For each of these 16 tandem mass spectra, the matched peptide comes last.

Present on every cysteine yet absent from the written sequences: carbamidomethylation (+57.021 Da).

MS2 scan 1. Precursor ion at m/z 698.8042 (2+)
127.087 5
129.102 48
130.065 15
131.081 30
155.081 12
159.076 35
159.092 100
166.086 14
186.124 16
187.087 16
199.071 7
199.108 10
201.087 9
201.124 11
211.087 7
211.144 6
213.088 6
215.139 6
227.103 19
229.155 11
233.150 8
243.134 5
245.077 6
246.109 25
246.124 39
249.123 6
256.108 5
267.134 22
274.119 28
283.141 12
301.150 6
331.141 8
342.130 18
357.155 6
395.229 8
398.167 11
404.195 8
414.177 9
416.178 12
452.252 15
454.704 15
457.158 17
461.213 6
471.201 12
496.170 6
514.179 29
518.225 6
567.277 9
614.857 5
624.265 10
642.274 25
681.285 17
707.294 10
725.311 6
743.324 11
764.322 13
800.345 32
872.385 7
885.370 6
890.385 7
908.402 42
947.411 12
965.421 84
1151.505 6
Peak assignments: y1+ 166.09, y2+ 267.13, y3+ 395.23, y4+ 452.25, y5+ 567.28, y8+ 908.40, y8++ 454.70, y9+ 965.42, y10+ 1151.51, b2+ 159.08, b3+ 246.11, y2-H2O+ 249.12, y8-H2O+ 890.39, y9-H2O+ 947.41, b4-H2O+ 414.18, b5-H2O+ 471.20, a2+ 131.08, int(GP-CO) 127.09, int(GP) 155.08, int(GK) 186.12, int(PE-CO) 199.11, int(PE) 227.10, int(ED) 245.08, int(SW-CO) 246.12, int(SW-H2O) 256.11, int(SW) 274.12, int(DGK) 301.15, int(SWG) 331.14, int(PED) 342.13, int(DDGK) 416.18, int(PEDD) 457.16, int(PEDDG) 514.18, int(PEDDGK) 642.27, immonium W 159.09
Potential peptides:
1. SASWGPEDDGKTF	near certain, 99%
Precursor mass error: -0.3 ppm | Organism: Caenorhabditis elegans | Neutral mass: 1395.594 Da

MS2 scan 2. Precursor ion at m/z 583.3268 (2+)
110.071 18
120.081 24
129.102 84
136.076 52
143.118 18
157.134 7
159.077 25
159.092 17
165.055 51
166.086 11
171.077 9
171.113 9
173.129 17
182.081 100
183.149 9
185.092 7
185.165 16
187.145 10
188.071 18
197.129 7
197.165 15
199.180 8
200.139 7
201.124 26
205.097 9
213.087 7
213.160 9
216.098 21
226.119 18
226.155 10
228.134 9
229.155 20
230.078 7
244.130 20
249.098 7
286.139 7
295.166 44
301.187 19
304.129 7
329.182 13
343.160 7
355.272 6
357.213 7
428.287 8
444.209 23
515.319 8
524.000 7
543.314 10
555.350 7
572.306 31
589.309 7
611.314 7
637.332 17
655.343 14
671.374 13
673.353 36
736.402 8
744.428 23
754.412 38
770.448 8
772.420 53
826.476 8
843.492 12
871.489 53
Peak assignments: y1+ 182.08, y2+ 295.17, b2+ 159.08, b3+ 216.10, b4+ 329.18, b5+ 444.21, b6+ 572.31, b7+ 673.35, b8+ 772.42, b9+ 871.49, b7-H2O+ 655.34, b8-H2O+ 754.41, a4+ 301.19, a8+ 744.43, a9+ 843.49, int(GI-CO) 143.12, int(GI) 171.11, int(TV-CO) 173.13, int(VL-CO) 185.17, int(TV) 201.12, int(VL) 213.16, int(GGI) 228.13, int(DK) 244.13, int(GID) 286.14, int(GGID) 343.16, int(IDK) 357.21, int(KTVV) 428.29, immonium Y 136.08
Potential peptides:
1. TGGIDKTVVLY	near certain, 99%
Precursor mass error: +0.0 ppm | Organism: Caenorhabditis elegans | Neutral mass: 1164.639 Da

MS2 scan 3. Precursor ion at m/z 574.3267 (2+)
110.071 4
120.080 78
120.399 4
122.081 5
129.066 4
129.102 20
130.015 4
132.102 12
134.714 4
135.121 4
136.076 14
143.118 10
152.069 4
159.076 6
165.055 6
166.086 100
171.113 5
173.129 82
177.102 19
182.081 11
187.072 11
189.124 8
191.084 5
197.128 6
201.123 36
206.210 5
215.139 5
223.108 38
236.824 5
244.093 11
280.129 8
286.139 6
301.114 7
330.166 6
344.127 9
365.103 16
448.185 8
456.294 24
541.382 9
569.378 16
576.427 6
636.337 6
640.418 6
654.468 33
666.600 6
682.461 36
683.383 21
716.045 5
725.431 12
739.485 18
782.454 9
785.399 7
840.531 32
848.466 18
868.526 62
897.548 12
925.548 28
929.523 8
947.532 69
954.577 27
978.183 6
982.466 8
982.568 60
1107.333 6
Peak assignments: y1+ 166.09, y2+ 223.11, y3+ 280.13, y8+ 848.47, y9+ 947.53, b2+ 201.12, b4+ 456.29, b5+ 569.38, b6+ 682.46, b7+ 739.49, b8+ 868.53, b9+ 925.55, b10+ 982.57, y5-H2O+ 448.19, y9-H2O+ 929.52, a2+ 173.13, a5+ 541.38, a6+ 654.47, a8+ 840.53, a9+ 897.55, a10+ 954.58, int(LG-CO) 143.12, int(GE-CO) 159.08, int(LG) 171.11, int(GE) 187.07, int(GEG) 244.09, int(GEGG) 301.11, immonium F 120.08
Potential peptides:
1. TVVRLLGEGGF	near certain, 99%
Precursor mass error: -0.7 ppm | Neutral mass: 1146.639 Da

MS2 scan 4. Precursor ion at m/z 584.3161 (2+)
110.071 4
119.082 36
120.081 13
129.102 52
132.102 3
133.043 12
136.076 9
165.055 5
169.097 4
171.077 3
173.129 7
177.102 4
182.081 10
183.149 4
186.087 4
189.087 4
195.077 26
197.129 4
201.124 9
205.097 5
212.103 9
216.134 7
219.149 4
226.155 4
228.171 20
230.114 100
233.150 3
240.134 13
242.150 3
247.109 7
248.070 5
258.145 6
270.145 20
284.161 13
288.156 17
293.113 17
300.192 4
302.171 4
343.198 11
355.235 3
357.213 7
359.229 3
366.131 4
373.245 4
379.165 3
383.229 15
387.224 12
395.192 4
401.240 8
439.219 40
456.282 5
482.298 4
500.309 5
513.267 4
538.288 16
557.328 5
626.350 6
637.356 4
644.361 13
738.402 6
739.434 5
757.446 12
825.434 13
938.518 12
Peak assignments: y1+ 182.08, y3+ 439.22, y4+ 538.29, y5+ 637.36, y6+ 738.40, y7+ 825.43, y8+ 938.52, b2+ 230.11, b3+ 343.20, y2-H2O+ 293.11, b2-H2O+ 212.10, b5-H2O+ 513.27, int(STV-H2O) 270.15, int(LST-H2O) 284.16, int(STV) 288.16, int(TVV) 300.19, int(LST) 302.17, int(VKE) 357.21, int(STVV) 387.22, int(LSTV) 401.24, int(VVKE) 456.28, immonium Y 136.08
Potential peptides:
1. TQLSTVVKEY	near certain, 99%
Precursor mass error: -0.6 ppm | Organism: Caenorhabditis elegans | Neutral mass: 1166.618 Da

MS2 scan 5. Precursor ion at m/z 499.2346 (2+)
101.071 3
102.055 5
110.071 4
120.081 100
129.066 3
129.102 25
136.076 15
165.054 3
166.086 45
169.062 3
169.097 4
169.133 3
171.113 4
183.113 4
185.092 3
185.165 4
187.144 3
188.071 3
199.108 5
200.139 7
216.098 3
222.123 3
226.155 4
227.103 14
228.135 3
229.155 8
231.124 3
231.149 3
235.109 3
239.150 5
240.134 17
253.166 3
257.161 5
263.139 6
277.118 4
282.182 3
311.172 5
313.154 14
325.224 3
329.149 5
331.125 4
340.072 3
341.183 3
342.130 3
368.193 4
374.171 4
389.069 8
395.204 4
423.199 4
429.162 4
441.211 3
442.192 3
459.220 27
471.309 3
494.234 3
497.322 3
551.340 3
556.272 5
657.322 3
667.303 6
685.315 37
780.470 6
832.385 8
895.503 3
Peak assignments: y1+ 166.09, y2+ 313.15, y3+ 442.19, b2+ 257.16, b4+ 459.22, b5+ 556.27, b6+ 685.32, b7+ 832.39, b2-H2O+ 239.15, b2-NH3+ 240.13, b4-H2O+ 441.21, b6-H2O+ 667.30, a6+ 657.32, int(PE-CO) 199.11, int(QS) 216.10, int(PE) 227.10, int(EF) 277.12, int(QSD) 331.13, int(DPE) 342.13, int(PEF) 374.17, int(SDPE) 429.16, immonium Q 101.07, immonium E 102.06, immonium F 120.08
Potential peptides:
1. KQSDPEFF	near certain, 99%
Precursor mass error: -0.6 ppm | Organism: Caenorhabditis elegans | Neutral mass: 996.455 Da

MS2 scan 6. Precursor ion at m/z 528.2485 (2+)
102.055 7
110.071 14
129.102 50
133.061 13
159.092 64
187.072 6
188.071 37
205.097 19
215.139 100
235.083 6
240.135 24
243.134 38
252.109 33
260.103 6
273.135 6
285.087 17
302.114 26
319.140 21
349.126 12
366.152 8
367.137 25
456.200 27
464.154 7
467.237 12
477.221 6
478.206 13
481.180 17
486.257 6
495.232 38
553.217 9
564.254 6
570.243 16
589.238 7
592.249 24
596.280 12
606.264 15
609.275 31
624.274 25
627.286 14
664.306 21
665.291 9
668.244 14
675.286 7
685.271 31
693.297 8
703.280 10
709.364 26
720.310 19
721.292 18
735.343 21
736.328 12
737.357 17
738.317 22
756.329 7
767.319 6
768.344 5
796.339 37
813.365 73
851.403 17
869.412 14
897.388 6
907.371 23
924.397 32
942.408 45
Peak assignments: y1+ 205.10, y2+ 319.14, y3+ 456.20, y4+ 570.24, y5+ 685.27, y6+ 813.37, y7+ 942.41, b2+ 243.13, b4+ 486.26, b6+ 737.36, b7+ 851.40, y2-NH3+ 302.11, y4-NH3+ 553.22, y5-NH3+ 668.24, y6-NH3+ 796.34, y7-H2O+ 924.40, a2+ 215.14, a6+ 709.36, int(NH) 252.11, int(NHN) 366.15, int(DNH) 367.14, int(DNHN) 481.18, int(KDNH) 495.23, immonium E 102.06, immonium H 110.07, immonium W 159.09
Potential peptides:
1. IEKDNHNW	near certain, 99%
Precursor mass error: -0.7 ppm | Organism: Caenorhabditis elegans | Neutral mass: 1054.482 Da

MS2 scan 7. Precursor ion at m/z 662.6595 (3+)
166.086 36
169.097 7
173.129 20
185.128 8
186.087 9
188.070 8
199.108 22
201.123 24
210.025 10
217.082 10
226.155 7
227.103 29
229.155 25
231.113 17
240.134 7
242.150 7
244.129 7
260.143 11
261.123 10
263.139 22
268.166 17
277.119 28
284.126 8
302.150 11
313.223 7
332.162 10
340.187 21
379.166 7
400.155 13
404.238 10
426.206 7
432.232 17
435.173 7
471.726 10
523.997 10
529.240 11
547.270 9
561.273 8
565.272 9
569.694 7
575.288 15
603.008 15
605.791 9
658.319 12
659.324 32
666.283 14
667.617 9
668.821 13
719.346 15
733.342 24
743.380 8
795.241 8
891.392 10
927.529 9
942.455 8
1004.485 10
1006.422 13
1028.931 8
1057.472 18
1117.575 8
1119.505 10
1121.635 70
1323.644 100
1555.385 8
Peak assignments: y1+ 166.09, b2+ 201.12, b3+ 332.16, b5+ 575.29, b7+ 743.38, b13++ 668.82, b14++ 733.34, y2-H2O+ 277.12, a2+ 173.13
Potential peptides:
1. TVMKDPAVAGDNHELIEF	very likely, 90%
Precursor mass error: +0.1 ppm | Organism: Caenorhabditis elegans | Neutral mass: 1984.957 Da

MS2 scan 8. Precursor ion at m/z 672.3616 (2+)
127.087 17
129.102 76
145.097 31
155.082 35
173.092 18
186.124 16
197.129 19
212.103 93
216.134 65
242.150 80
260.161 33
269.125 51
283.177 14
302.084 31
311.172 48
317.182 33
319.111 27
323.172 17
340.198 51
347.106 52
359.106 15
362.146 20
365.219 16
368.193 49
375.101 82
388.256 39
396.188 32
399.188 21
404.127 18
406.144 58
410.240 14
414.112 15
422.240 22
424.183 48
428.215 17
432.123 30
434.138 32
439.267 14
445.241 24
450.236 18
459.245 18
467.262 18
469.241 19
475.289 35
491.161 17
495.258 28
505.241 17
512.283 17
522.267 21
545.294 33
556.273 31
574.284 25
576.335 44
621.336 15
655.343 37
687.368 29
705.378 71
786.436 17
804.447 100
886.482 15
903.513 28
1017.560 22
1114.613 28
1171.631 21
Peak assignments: y2+ 260.16, y3+ 388.26, y4+ 475.29, y5+ 576.34, y6+ 705.38, y7+ 804.45, y8+ 903.51, y9+ 1017.56, y10+ 1114.61, y11+ 1171.63, b2+ 173.09, y2-H2O+ 242.15, y6-H2O+ 687.37, y7-H2O+ 786.44, y8-NH3+ 886.48, b2-H2O+ 155.08, b3-H2O+ 212.10, b5-NH3+ 424.18, b6-H2O+ 522.27, b7-H2O+ 621.34, a2+ 145.10, int(GPN) 269.13, int(PNV) 311.17, int(TSK) 317.18, int(GPNV) 368.19, int(PNVV) 410.24, int(TSKQ) 445.24
Potential peptides:
1. ATGPNVVETSKQL	near certain, 99%
Precursor mass error: -0.4 ppm | Organism: Caenorhabditis elegans | Neutral mass: 1342.709 Da

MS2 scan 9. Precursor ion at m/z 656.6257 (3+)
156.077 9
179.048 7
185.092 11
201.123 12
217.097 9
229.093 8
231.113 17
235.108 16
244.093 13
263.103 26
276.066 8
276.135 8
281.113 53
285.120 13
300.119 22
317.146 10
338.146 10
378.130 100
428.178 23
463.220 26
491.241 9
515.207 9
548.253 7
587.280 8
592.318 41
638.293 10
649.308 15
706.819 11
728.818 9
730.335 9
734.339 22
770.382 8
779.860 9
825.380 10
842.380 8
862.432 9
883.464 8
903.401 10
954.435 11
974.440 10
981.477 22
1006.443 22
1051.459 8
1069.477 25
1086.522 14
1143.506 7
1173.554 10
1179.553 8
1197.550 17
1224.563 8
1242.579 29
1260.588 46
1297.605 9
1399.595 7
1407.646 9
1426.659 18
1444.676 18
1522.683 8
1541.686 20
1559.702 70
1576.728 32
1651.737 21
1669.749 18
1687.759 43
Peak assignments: y2+ 281.11, b2+ 263.10, b3+ 378.13, b6+ 734.34, b7+ 862.43, b9+ 1086.52, b10+ 1173.55, b10++ 587.28, b11+ 1260.59, b13+ 1444.68, b14+ 1559.70, b15+ 1687.76, b8-H2O+ 981.48, b8-H2O++ 491.24, b11-H2O+ 1242.58, b13-H2O+ 1426.66, b14-H2O+ 1541.69, b15-H2O+ 1669.75, a2+ 235.11, int(SP) 185.09, int(DQ) 244.09, int(QF) 276.14, int(PSD) 300.12, int(PSDQ) 428.18
Potential peptides:
1. FDDIKDKHSSSPSDQFD	near certain, 99%
Precursor mass error: +0.4 ppm | Organism: Caenorhabditis elegans | Neutral mass: 1966.855 Da

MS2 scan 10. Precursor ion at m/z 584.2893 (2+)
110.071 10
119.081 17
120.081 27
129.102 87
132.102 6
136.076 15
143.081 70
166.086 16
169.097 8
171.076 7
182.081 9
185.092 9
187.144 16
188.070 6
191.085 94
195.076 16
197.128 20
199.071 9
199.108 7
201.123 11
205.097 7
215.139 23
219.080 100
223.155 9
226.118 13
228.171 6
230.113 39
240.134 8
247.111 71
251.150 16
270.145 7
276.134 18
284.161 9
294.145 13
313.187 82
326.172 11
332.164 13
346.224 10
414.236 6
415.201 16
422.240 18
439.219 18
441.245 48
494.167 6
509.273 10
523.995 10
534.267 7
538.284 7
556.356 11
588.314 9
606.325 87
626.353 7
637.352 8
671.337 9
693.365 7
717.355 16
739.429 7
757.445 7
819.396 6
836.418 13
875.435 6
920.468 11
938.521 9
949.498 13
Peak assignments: y1+ 166.09, y2+ 294.15, y3+ 422.24, y4+ 509.27, y5+ 606.33, y7+ 836.42, y8+ 949.50, b2+ 219.08, b3+ 332.16, y2-H2O+ 276.13, y5-H2O+ 588.31, y6-H2O+ 717.36, y7-NH3+ 819.40, b4-H2O+ 415.20, a2+ 191.09, int(PSK) 313.19, int(PSKQ) 441.25, immonium F 120.08
Potential peptides:
1. SMLTEPSKQF	near certain, 99%
Precursor mass error: -0.1 ppm | Neutral mass: 1166.564 Da

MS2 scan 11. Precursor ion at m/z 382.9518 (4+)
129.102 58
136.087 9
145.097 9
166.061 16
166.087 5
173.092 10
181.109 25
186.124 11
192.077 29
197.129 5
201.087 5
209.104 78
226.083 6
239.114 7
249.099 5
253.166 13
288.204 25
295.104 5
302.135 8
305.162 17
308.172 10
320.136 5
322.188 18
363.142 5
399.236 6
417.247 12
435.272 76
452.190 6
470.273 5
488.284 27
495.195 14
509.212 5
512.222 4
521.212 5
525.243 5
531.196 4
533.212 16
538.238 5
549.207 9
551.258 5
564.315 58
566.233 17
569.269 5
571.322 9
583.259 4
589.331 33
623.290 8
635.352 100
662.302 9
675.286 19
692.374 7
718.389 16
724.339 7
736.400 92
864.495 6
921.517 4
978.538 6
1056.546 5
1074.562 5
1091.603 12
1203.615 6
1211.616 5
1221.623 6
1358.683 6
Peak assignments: y1+ 166.09, y2+ 322.19, y3+ 435.27, y4+ 564.32, y5+ 635.35, y6+ 736.40, y7+ 864.50, y8+ 921.52, y9+ 978.54, y11+ 1221.62, y12+ 1358.68, b3+ 308.17, b5+ 551.26, y2-NH3+ 305.16, y6-H2O+ 718.39, y10-H2O+ 1074.56, y11-H2O+ 1203.62, int(TA-CO) 145.10, int(TA) 173.09, int(AH-CO) 181.11, int(GK) 186.12, int(AE) 201.09, int(AH) 209.10, int(TAE) 302.14, int(EIR) 399.24, int(AHEN) 452.19, int(AEIR) 470.27
Potential peptides:
1. VAHENGGKTAEIRF	near certain, 99%
Precursor mass error: -0.8 ppm | Organism: Caenorhabditis elegans | Neutral mass: 1527.778 Da

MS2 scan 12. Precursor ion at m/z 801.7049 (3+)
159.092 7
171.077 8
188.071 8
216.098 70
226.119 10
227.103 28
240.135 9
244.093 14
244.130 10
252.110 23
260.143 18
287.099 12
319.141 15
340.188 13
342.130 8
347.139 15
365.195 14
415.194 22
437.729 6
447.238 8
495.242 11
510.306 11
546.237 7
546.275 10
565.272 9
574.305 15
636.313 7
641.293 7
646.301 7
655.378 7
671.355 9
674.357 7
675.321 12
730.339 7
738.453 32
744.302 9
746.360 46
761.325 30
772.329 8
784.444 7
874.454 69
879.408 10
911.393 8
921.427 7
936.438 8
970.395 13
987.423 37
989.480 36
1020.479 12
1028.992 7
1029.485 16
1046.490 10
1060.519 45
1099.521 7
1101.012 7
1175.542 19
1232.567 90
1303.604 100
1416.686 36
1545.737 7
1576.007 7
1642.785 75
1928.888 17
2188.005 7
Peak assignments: y2+ 319.14, y4+ 546.28, y5+ 675.32, y6+ 746.36, y7+ 874.45, y7++ 437.73, y8+ 989.48, y8++ 495.24, y9+ 1060.52, y10+ 1175.54, y11+ 1232.57, y12+ 1303.60, y13+ 1416.69, y14+ 1545.74, y15+ 1642.79, y16++ 879.41, y17++ 936.44, y18+ 1928.89, y19++ 1028.99, y20+ 2188.01, b2+ 216.10, b3+ 347.14, b6+ 646.30, b7+ 761.33, b9+ 987.42, y19-NH3++ 1020.48, b7-NH3+ 744.30, b9-NH3+ 970.40, int(PE) 227.10, int(AGD) 244.09, int(DK) 244.13, int(MK) 260.14, int(GND) 287.10, int(PEL) 340.19, int(DPE) 342.13, int(KGND) 415.19, immonium W 159.09, y19++ M+1 1029.49
Potential peptides:
1. TNMKGNDPELAGDADKAERANW	near certain, 99%
Precursor mass error: +0.3 ppm | Organism: Caenorhabditis elegans | Neutral mass: 2402.093 Da

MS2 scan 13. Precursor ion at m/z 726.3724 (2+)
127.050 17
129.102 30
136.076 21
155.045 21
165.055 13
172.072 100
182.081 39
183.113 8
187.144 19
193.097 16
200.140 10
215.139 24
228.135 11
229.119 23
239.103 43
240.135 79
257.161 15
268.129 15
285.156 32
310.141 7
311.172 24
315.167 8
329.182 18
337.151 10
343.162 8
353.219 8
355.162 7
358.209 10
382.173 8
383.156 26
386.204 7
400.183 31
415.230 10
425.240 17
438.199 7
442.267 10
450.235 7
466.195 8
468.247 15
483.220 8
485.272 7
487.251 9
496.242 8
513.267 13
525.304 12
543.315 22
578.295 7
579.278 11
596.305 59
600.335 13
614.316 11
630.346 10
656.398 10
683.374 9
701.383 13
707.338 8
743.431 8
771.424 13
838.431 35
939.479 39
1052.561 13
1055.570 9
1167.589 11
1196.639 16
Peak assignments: y1+ 182.08, y2+ 239.10, y3+ 310.14, y6+ 596.31, y8+ 838.43, y9+ 939.48, y10+ 1052.56, y11+ 1167.59, b2+ 172.07, b3+ 285.16, b4+ 400.18, b5+ 513.27, b6+ 614.32, b10+ 1055.57, y6-H2O+ 578.30, y6-NH3+ 579.28, y7-H2O+ 707.34, b2-NH3+ 155.05, b3-NH3+ 268.13, b4-H2O+ 382.17, b4-NH3+ 383.16, b5-NH3+ 496.24, a3+ 257.16, a5+ 485.27, int(LT-CO) 187.14, int(KA) 200.14, int(LT) 215.14, int(NL) 228.14, int(LD) 229.12, int(EKA-H2O) 311.17, int(EKA) 329.18, int(NLD) 343.16, int(KASA) 358.21, int(IEKA) 442.27, immonium Y 136.08
Potential peptides:
1. GNLDLTIEKASAGY	near certain, 99%
Precursor mass error: -0.1 ppm | Organism: Caenorhabditis elegans | Neutral mass: 1450.730 Da

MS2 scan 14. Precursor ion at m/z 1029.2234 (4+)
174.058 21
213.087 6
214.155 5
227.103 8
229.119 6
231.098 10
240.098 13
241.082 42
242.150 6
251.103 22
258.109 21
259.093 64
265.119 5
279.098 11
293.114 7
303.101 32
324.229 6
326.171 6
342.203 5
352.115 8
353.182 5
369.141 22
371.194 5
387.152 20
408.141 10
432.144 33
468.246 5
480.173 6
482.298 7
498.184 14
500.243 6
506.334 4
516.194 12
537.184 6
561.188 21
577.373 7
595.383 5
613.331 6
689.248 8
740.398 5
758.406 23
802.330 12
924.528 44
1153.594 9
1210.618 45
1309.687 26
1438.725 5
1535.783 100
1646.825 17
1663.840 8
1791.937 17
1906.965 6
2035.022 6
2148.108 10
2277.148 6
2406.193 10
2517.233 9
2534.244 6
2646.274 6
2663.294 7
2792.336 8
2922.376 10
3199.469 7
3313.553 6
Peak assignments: y4+ 468.25, y8+ 924.53, y11+ 1153.59, y12+ 1210.62, y13+ 1309.69, y14+ 1438.73, y15+ 1535.78, y16+ 1663.84, y17+ 1791.94, y18+ 1906.97, y19+ 2035.02, y20+ 2148.11, y21+ 2277.15, y22+ 2406.19, y23+ 2534.24, y24+ 2663.29, y25+ 2792.34, y28+ 3199.47, b1+ 174.06, b2+ 303.10, b3+ 432.14, b4+ 561.19, b5+ 689.25, b6+ 802.33, y2-H2O+ 265.12, y16-NH3+ 1646.83, y23-NH3+ 2517.23, y24-NH3+ 2646.27, int(QL-CO) 214.16, int(PE) 227.10, int(LD) 229.12, int(EE-CO) 231.10, int(EQ-H2O) 240.10, int(EE-H2O) 241.08, int(QL) 242.15, int(DY-CO) 251.10, int(EQ) 258.11, int(EE) 259.09, int(DY) 279.10, int(YE) 293.11, int(PEV) 326.17, int(LLD) 342.20, int(EQL-H2O) 353.18, int(EEQ-H2O) 369.14, int(EQL) 371.19, int(EEQ) 387.15, int(DYE) 408.14, int(QDKQ) 500.24, int(EEEQ) 516.19, int(DYEE) 537.18
Potential peptides:
1. (ac)-MEEEQLLDYEEEQEEIQDKQPEVGGGDARKTKGTY	near certain, 99%
Precursor mass error: +0.0 ppm | Organism: Caenorhabditis elegans | Neutral mass: 4112.864 Da

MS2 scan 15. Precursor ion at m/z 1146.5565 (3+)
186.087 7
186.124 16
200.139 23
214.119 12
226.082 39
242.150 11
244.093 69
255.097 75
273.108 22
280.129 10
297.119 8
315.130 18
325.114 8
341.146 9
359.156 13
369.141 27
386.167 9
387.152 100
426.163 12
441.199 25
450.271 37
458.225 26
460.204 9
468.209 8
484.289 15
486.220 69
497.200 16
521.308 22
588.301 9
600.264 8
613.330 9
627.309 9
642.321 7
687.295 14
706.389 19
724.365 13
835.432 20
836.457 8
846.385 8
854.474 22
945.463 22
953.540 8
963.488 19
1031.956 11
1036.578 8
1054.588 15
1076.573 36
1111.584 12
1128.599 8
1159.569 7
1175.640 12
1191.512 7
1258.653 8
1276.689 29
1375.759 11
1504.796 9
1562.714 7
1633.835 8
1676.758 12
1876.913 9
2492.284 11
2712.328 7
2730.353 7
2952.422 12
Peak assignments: y4+ 450.27, y5+ 521.31, y7+ 706.39, y8+ 835.43, y9+ 963.49, y10+ 1076.57, y11+ 1175.64, y12+ 1276.69, y13+ 1375.76, y14+ 1504.80, y15+ 1633.84, y23+ 2492.28, y28+ 2952.42, b2+ 273.11, b3+ 387.15, b4+ 486.22, b5+ 600.26, b6+ 687.30, b19++ 1031.96, b2-H2O+ 255.10, b3-H2O+ 369.14, b4-H2O+ 468.21, a3+ 359.16, a4+ 458.23, int(GQ) 186.09, int(NV-CO) 186.12, int(AK) 200.14, int(NV) 214.12, int(EN-H2O) 226.08, int(IQ) 242.15, int(EN) 244.09, int(QEG-H2O) 297.12, int(QEG) 315.13, int(EGQA) 386.17, int(KSED) 460.20
Potential peptides:
1. (ac)-TENVNSSGDSAIKSEDKEEVTVIQEGQAKVGF	near certain, 99%
Precursor mass error: -0.1 ppm | Organism: Caenorhabditis elegans | Neutral mass: 3436.648 Da

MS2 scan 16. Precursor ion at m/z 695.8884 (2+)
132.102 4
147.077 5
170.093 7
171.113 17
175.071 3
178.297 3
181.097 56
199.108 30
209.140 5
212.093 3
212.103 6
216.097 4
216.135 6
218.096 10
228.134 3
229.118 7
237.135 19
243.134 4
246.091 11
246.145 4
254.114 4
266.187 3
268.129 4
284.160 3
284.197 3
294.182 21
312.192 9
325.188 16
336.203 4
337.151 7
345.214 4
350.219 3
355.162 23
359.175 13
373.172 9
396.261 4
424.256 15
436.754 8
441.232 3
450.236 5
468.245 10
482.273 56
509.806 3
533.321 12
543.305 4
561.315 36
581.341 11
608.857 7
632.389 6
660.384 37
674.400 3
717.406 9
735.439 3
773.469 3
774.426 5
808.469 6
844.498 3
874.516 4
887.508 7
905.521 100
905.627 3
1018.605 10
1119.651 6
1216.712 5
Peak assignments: y1+ 132.10, y3+ 246.15, y4+ 345.21, y5+ 482.27, y6+ 581.34, y8+ 808.47, y9+ 905.52, y10+ 1018.61, y10++ 509.81, y11+ 1119.65, y12+ 1216.71, y12++ 608.86, b2+ 175.07, b4+ 373.17, y2-H2O+ 171.11, y3-H2O+ 228.13, b3-H2O+ 254.11, b4-H2O+ 355.16, b5-H2O+ 468.25, a2+ 147.08, int(PTL-H2O) 294.18, int(PTL) 312.19, int(LPN) 325.19, int(VHV) 336.20, int(LVH) 350.22, int(PNLV) 424.26, int(PNLVH) 561.32, int(PNLVHV) 660.38
Potential peptides:
1. SSPTLPNLVHVGGL	near certain, 99%
Precursor mass error: +0.5 ppm | Organism: Caenorhabditis elegans | Neutral mass: 1389.762 Da

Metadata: Sample: Caenorhabditis elegans. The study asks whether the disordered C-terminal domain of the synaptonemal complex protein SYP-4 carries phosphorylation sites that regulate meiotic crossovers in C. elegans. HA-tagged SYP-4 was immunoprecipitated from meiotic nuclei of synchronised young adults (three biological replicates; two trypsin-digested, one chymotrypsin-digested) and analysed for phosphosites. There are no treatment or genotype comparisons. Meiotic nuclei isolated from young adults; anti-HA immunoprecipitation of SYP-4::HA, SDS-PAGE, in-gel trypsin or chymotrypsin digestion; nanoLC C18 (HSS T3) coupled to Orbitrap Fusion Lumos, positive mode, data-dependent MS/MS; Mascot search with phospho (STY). Enzymatic digestion was performed using chymotrypsin.